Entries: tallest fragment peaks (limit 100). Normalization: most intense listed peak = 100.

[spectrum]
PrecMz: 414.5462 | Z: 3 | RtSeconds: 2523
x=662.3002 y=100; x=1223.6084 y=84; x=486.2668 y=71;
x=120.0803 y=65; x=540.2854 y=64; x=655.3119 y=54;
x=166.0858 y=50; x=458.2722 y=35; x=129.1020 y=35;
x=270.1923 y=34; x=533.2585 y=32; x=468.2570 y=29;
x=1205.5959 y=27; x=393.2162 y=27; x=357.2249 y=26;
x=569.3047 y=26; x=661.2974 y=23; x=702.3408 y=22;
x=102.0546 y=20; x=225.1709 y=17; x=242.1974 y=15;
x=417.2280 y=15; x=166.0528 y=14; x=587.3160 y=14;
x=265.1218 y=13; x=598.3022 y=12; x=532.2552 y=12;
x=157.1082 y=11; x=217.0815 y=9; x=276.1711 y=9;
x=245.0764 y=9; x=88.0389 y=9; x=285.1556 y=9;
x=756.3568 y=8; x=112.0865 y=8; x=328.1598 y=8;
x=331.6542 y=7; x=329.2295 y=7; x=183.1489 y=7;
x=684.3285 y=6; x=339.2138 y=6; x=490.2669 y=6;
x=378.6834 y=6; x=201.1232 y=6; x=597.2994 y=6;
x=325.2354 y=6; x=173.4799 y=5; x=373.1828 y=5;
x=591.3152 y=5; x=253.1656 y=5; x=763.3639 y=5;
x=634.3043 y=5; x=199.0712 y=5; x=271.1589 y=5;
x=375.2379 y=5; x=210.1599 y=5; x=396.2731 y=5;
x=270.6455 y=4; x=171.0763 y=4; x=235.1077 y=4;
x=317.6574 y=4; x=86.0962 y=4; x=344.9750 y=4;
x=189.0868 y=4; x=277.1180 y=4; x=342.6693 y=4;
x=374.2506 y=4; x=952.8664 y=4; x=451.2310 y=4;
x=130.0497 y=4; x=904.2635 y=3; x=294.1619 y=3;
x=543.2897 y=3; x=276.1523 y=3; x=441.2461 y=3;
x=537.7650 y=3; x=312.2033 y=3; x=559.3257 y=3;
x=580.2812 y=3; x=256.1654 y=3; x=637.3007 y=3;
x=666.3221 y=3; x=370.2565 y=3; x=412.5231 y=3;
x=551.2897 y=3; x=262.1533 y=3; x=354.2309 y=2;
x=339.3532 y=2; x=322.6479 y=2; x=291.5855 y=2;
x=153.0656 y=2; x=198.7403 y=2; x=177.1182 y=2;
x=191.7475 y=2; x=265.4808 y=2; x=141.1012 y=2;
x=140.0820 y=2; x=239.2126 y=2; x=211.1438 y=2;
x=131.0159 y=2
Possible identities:
* RLSETDFKVM[Oxidation] 99%
Modifications: oxidation on M10
Molecular formula: C53H88N14O18S
Theoretical neutral mass: 1240.6122 Da
Intensity explained: 53%
Bond coverage: 8 of 9
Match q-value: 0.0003
From protein: Pre-mRNA-splicing regulator WTAP (WTAP, Q15007)
Location: 12-21
Species: Homo sapiens
Precursor neutral mass: 1240.617 Da
Residues whose order the peaks leave open: R1-L2
Fragment annotation:
  86.0962 Imm-L/I
  88.0389 Imm-D
  102.0546 Imm-E
  112.0865 Imm-R-17
  120.0803 Imm-F
  166.0528 y1
  189.0868 internal SE-28
  199.0712 internal SE-18
  201.1232 y2-64
  217.0815 internal SE
  242.1974 a2
  253.1656 b2-17
  265.1218 y2
  270.1923 b2
  270.6455 y4^2
  276.1711 internal FK
  285.1556 b5-18^2
  294.1619 b5^2
  328.1598 y5^2
  329.2295 a3
  339.2138 b3-18
  342.6693 b6-18^2
  357.2249 b3
  375.2379 internal FKV
  378.6834 y6^2
  393.2162 y3
  458.2722 a4
  468.2570 b4-18
  486.2668 b4
  490.2669 internal DFKV
  540.2854 y4
  569.3047 b5-18
  587.3160 b5
  591.3152 y5-64
  637.3007 y5-18
  655.3119 y5
  684.3285 b6-18
  702.3408 b6
  756.3568 y6

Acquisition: The sample under study is from Homo sapiens. The experiment did not involve protease digestion of the sample. Mass spectrometer used: Orbitrap Fusion.